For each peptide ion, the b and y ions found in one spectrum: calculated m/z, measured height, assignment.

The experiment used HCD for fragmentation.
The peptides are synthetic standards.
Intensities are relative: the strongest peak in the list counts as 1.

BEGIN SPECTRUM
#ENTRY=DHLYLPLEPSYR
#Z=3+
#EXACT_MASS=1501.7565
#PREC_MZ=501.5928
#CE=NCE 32
# m/e RelativeIntensity annotation
981.504 0.01 b8+
861.446 0.03 y7+
852.461 0.06 b7+
764.394 0.08 y6+
739.377 0.06 b6+
651.310 0.20 y5+
642.325 0.69 b5+
529.241 0.39 b4+
522.267 1.00 y4+
425.214 0.18 y3+
370.192 0.04 b6++
366.177 0.28 b3+
338.182 0.05 y2+
261.637 0.24 y4++
253.093 0.16 b2+
213.111 0.01 y3++
175.119 0.09 y1+
END SPECTRUM

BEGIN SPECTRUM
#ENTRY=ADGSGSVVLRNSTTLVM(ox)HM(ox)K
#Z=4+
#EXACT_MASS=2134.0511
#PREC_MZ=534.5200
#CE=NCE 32
# m/e RelativeIntensity annotation
902.974 0.35 y16++
891.443 0.24 y7+
874.463 0.18 y15++
830.947 0.33 y14++
790.395 0.24 y6+
781.413 0.87 y13++
731.879 0.39 y12++
688.679 0.06 y19+++
677.311 0.50 y5+
675.337 0.21 y11++
650.336 0.16 y18+++
631.329 0.18 y17+++
602.318 0.38 y16+++
583.311 0.15 y15+++
578.242 0.40 y4+
554.301 0.18 y14+++
521.278 0.07 y13+++
446.225 0.16 y7++
431.207 0.28 y3+
395.701 0.14 y6++
339.159 0.06 y5++
294.148 0.18 y2+
244.093 0.25 b3+
187.071 1.00 b2+
147.113 0.26 y1+
END SPECTRUM

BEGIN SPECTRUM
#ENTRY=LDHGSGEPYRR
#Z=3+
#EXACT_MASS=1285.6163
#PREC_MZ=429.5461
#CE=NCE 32
# m/e RelativeIntensity annotation
921.454 0.01 y8+
864.432 0.01 y7+
777.400 0.01 y6+
720.379 0.01 y5+
696.295 0.02 b7+
591.336 0.04 y4+
587.273 0.14 y10++
567.252 0.01 b6+
556.760 0.01 b10++
529.760 0.36 y9++
510.231 0.01 b5+
494.283 0.01 y3+
461.230 1.00 y8++
432.720 0.13 y7++
423.199 0.01 b4+
389.204 0.03 y6++
366.177 0.04 b3+
360.693 0.01 y5++
331.220 0.01 y2+
296.172 0.45 y4++
247.645 0.01 y3++
229.118 0.02 b2+
175.119 0.13 y1+
166.114 0.01 y2++
END SPECTRUM

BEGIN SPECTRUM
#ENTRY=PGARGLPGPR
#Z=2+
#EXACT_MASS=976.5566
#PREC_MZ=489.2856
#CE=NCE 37
# m/e RelativeIntensity annotation
803.452 0.17 b9+
706.399 1.00 b8+
649.378 0.07 b7+
596.352 0.73 y6+
552.325 0.87 b6+
539.330 0.12 y5+
440.759 0.16 y9++
439.241 0.11 b5+
426.246 0.81 y4+
412.248 0.12 y8++
402.230 0.05 b9++
382.220 0.20 b4+
376.730 0.05 y7++
353.703 0.11 b8++
329.193 0.08 y3+
325.193 0.07 b7++
276.666 0.14 b6++
272.172 0.10 y2+
226.119 0.17 b3+
175.119 0.66 y1+
155.081 0.36 b2+
END SPECTRUM

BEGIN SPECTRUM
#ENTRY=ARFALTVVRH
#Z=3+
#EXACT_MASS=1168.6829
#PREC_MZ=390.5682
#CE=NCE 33
# m/e RelativeIntensity annotation
858.520 0.02 b8+
759.451 0.02 b7+
724.446 0.03 y6+
660.383 0.17 b6+
611.362 0.47 y5+
559.335 0.52 b5+
510.315 0.61 y4+
507.814 0.03 b9++
446.251 1.00 b4+
411.246 0.80 y3+
375.214 0.24 b3+
330.695 0.04 b6++
312.178 0.17 y2+
306.185 0.04 y5++
255.661 0.07 y4++
228.146 0.17 b2+
206.127 0.03 y3++
156.077 0.61 y1+
END SPECTRUM

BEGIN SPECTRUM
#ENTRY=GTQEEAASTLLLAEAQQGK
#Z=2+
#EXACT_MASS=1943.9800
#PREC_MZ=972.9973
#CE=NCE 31
# m/e RelativeIntensity annotation
1400.774 0.69 y14+
1329.737 0.82 y13+
1258.700 0.92 y12+
1171.668 0.46 y11+
1070.620 0.31 y10+
957.536 0.81 y9+
844.452 1.00 y8+
731.368 0.90 y7+
687.294 0.33 b7+
660.331 0.84 y6+
616.257 0.33 b6+
545.220 0.22 b5+
531.289 0.60 y5+
460.251 0.37 y4+
416.178 0.33 b4+
332.193 0.34 y3+
204.134 0.29 y2+
147.113 0.42 y1+
END SPECTRUM

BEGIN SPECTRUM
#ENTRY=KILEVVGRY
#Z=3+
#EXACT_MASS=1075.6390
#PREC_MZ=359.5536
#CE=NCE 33
# m/e RelativeIntensity annotation
593.341 0.08 y5+
583.381 0.07 b5+
494.272 0.73 y4+
484.313 0.18 b4+
395.204 1.00 y3+
361.695 0.03 y6++
355.270 0.12 b3+
338.182 0.04 y2+
242.186 0.07 b2+
182.081 0.14 y1+
END SPECTRUM

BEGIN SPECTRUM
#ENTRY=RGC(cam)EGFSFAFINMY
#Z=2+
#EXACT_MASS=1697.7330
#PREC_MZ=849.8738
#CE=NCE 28
# m/e RelativeIntensity annotation
1386.626 0.33 b12+
1272.583 0.40 b11+
1159.499 0.97 b10+
1012.431 1.00 b9+
941.393 0.33 b8+
794.325 0.16 b7+
759.337 0.23 b13++
707.293 0.14 b6+
693.817 0.02 b12++
636.795 0.05 b11++
580.253 0.14 b10++
560.225 0.03 b5+
540.249 0.02 y4+
506.719 0.43 b9++
503.203 0.08 b4+
471.200 0.08 b8++
427.165 0.11 y3+
397.666 0.01 b7++
374.160 0.01 b3+
313.122 0.36 y2+
182.081 0.09 y1+
END SPECTRUM

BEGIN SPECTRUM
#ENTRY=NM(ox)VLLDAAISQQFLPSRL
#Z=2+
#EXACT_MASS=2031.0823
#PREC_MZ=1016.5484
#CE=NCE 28
# m/e RelativeIntensity annotation
1771.011 0.08 y16+
1671.943 0.20 y15+
1560.809 0.03 b14+
1558.859 0.34 y14+
1447.725 0.03 b13+
1445.775 0.40 y13+
1330.748 0.24 y12+
1300.657 0.03 b12+
1259.711 0.25 y11+
1188.674 0.29 y10+
1172.598 0.02 b11+
1075.589 0.46 y9+
1044.539 0.01 b10+
988.557 0.12 y8+
957.507 0.07 b9+
860.499 0.11 y7+
844.423 0.12 b8+
773.386 0.06 b7+
732.440 0.09 y6+
702.349 0.05 b6+
587.322 0.06 b5+
585.372 0.19 y5+
474.238 0.31 b4+
472.288 1.00 y4+
375.235 0.02 y3+
361.154 0.61 b3+
288.203 0.02 y2+
262.086 0.63 b2+
END SPECTRUM

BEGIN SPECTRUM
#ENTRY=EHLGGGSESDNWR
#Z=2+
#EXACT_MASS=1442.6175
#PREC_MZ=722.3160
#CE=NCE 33
# m/e RelativeIntensity annotation
1177.523 0.66 y11+
1064.439 0.91 y10+
1007.418 0.19 y9+
950.396 0.11 y8+
893.375 0.05 y7+
806.343 0.03 y6+
677.300 0.11 y5+
657.795 0.14 y12++
590.268 0.02 y4+
589.265 0.02 y11++
494.236 0.02 b5+
475.241 0.26 y3+
380.193 0.40 b3+
361.198 0.04 y2+
267.109 1.00 b2+
175.119 0.12 y1+
END SPECTRUM

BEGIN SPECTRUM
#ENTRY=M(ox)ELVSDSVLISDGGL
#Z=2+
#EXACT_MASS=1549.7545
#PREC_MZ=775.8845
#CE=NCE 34
# m/e RelativeIntensity annotation
990.481 0.15 b9+
877.397 0.32 b8+
778.329 0.29 b7+
691.297 0.24 b6+
576.270 0.12 b5+
561.288 0.29 y6+
489.238 0.41 b4+
448.204 0.46 y5+
390.169 1.00 b3+
361.172 0.15 y4+
277.085 0.45 b2+
246.145 0.49 y3+
189.123 0.42 y2+
132.102 0.80 y1+
END SPECTRUM